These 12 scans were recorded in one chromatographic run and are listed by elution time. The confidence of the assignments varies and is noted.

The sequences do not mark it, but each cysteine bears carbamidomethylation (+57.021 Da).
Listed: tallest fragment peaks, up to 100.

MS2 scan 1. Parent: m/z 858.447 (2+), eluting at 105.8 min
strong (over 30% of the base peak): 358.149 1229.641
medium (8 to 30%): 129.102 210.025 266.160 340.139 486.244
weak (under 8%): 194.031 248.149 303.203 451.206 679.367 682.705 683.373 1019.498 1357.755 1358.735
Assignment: GYHKPIMLAGGMGNIR isolated at M+1, tentative
Fragment annotation:
y12	1229.641
b3	358.149
internal HK	266.160
b4	486.244
b3-H2O	340.139
y13	1357.755
y13^2	679.367
y10	1019.498

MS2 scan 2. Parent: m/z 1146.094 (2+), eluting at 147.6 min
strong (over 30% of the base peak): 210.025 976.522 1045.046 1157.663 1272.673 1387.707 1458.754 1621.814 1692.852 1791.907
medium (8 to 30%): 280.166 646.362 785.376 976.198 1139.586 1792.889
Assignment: TTPSIVAYAN[+0.9840]DGEILVGQSAKR, fairly confident
Fragment annotation:
y13	1387.707
y16	1692.852
y14	1458.754
y20^2	1045.046
y15	1621.814
y11	1157.663
y17	1791.907
y12	1272.673
y6	646.362

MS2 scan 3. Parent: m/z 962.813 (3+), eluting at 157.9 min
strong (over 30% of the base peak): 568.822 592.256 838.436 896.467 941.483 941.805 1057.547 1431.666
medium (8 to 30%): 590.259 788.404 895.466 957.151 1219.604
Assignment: ELGVADDAPQVNPNGGAIALGHPLGMSGAR isolated at M+2, tentative
Fragment annotation:
y22^2	1057.547
y18^2	838.436
y19^2	895.466
y8	788.404

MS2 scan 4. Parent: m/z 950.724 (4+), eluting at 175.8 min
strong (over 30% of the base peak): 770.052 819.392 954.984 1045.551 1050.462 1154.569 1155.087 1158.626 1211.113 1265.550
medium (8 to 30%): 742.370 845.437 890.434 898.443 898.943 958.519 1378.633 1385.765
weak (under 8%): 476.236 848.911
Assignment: GREVLDSRGNPTVEADVLLDNGIIGSACAPSGASTGSR isolated at M+1, tentative
Fragment annotation:
b22^3	770.052
y9	819.392
y14	1265.550
b22^2	1154.569
y11	1050.462
b18^2	954.984
b23^2	1211.113
y15	1378.633
b24^3	845.437
b17^2+i	898.943
y10	890.434
b17^2	898.443
b16^2	848.911

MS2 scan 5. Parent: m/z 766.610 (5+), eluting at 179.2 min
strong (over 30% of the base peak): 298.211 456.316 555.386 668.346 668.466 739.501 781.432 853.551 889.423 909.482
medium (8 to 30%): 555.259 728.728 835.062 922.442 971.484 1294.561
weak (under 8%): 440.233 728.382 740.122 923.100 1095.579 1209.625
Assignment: GALKNIVHGINHGDITADDKIISAASCTTNAIVPVLK isolated at M+2, doubtful or GALKNIVHGINHGEISADDKIISAASCTTNAIVPVLK isolated at M+2, doubtful or GALKNIVHGINHGDITADDKIISAASCTTN[+0.9840]AIVPVLK isolated at M+1, doubtful or GALKNIVHGIN[+0.9840]HGDITADDKIISAASCTTNAIVPVLK isolated at M+1, doubtful
Fragment annotation (top candidate):
y4	456.316
y6	668.466
y5	555.386
y8	853.551
y7	739.501
b19^2	971.484
b21^3	728.382

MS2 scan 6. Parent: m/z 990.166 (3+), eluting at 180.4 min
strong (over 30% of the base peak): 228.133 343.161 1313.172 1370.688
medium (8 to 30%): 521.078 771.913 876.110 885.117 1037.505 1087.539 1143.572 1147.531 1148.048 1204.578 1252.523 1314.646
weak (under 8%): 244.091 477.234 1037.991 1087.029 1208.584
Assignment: VQDPLEIVGLRETSTTTCTGVEMFRK isolated at M+1, doubtful or VQDPLEIVGLRDTTTTTCTGVEMFRK isolated at M+1, doubtful
The evidence is split between these peptides.
Fragment annotation (top candidate):
y23^2	1313.172
y24^2	1370.688
b3	343.161
b2	228.133
y18^2	1037.505
y19^2+i	1087.539
y20^2	1143.572
internal QD	244.091
y19^2	1087.029

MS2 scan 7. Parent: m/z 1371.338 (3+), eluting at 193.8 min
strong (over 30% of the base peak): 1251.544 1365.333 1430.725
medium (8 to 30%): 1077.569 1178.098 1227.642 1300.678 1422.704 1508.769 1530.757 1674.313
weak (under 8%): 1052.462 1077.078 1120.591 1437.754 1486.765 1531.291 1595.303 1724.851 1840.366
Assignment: YPTAGSSTSAEAQPFYVNSPYGITLAHNGNLTNVEQLAK isolated at M+1, doubtful or YPTAGSSTSAEAQPFYVN[+0.9840]SPYGITLAHNGNLTNVEQLAK, doubtful
The extra dalton could be deamidation or an isotope peak.
Fragment annotation (top candidate):
y26^2	1430.725
b13	1251.544
precursor-NH3^3	1365.333
y14	1508.769
y12	1300.678
y20^2	1077.078
y13	1437.754
y21^2	1120.591
b11	1052.462

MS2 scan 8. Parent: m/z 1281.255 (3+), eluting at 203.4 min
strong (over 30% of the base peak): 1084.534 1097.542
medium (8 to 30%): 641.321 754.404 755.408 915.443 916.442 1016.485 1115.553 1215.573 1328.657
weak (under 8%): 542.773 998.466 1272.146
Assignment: SKPEDQGAGDQGLMFGYASNETEVLMPAPICFSHR isolated at M+2, tentative or SKPEDQGAGDQGLM[+15.9949]FGYASNETDVLMPAPICFSHR, doubtful
The evidence is split between these peptides.
Fragment annotation (top candidate):
y9	1084.534
y10	1215.573
y7	916.442
y11	1328.657
y9^2	542.773

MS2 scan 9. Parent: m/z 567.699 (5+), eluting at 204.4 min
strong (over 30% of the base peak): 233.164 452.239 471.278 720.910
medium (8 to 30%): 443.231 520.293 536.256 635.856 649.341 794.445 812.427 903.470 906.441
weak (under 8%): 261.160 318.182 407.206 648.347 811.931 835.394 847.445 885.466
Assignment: GHQVNIGEAVGVIAAQSIGEPGTQLTMR isolated at M+1, fairly confident
Fragment annotation:
y8^2	452.239
y8	903.470
y8-H2O^2	443.231
y4	520.293
b9	906.441
b5	536.256
b6	649.341
y3	407.206
y8-H2O	885.466
y5	648.347

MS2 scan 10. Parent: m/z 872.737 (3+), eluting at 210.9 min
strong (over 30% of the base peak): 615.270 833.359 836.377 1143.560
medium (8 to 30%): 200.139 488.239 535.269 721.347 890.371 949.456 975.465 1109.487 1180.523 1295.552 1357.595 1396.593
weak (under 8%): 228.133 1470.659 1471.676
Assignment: NLDDLQYGVSITDACIDWSATEK isolated at M+2, tentative or NLDELQYGVSVTDACIDWSATEK isolated at M+2, doubtful or DLNELQYGVSVTDACIDWSATEK isolated at M+2, doubtful
The evidence is split between these peptides.
Fragment annotation (top candidate):
y7	836.377
y9	1109.487
y12	1396.593
y8	949.456
a2	200.139
y6	721.347
y5	535.269
y11	1295.552
y10	1180.523
b2	228.133

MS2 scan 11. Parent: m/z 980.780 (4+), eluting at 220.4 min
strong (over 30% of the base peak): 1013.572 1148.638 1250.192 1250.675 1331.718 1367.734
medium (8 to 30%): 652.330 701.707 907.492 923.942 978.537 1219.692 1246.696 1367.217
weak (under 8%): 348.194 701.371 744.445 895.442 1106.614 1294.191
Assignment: VFTVGGAQAVAALAYGTESVPQVDKIVGPGNIYVATAKR isolated at M+2, tentative or VFTVGGAQ[+0.9840]AVAALAYGTESVPQVDKIVGPGNIYVATAKR isolated at M+1, doubtful
The extra dalton could be deamidation or an isotope peak.
Fragment annotation (top candidate):
y19^2	1013.572
y24^2	1250.192
y25^2	1331.718
y12	1246.696
y26^2	1367.217
y21^2	1106.614
b3	348.194

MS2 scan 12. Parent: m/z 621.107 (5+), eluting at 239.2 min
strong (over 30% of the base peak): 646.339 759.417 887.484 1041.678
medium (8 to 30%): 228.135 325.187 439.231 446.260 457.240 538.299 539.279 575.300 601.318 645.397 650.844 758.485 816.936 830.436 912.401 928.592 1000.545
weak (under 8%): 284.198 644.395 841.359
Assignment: GLNTAVGDEGGFAPNLASNEDALGAIAEAVEK isolated at M+1, tentative
Fragment annotation:
y6	646.339
y9	887.484
y7	759.417
y5	575.300
y4	446.260
b6-H2O	538.299
b6-NH3	539.279
b5-H2O	439.231
b5	457.240
internal PNL	325.187
internal LN	228.135

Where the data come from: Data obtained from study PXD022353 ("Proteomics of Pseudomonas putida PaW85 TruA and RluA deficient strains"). The sample derives from Pseudomonas putida KT2440. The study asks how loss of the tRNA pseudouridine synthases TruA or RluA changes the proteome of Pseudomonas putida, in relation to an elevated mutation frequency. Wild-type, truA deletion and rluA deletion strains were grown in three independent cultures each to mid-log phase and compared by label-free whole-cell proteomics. Recorded for this sample: strain: PaW85 (KT2440 isogenic); material: whole cells; genotype: rluA deletion; medium: M9 glucose + casamino acids; time: mid-log phase. The proteins had been digested by trypsin. Source instrument: LTQ Orbitrap XL.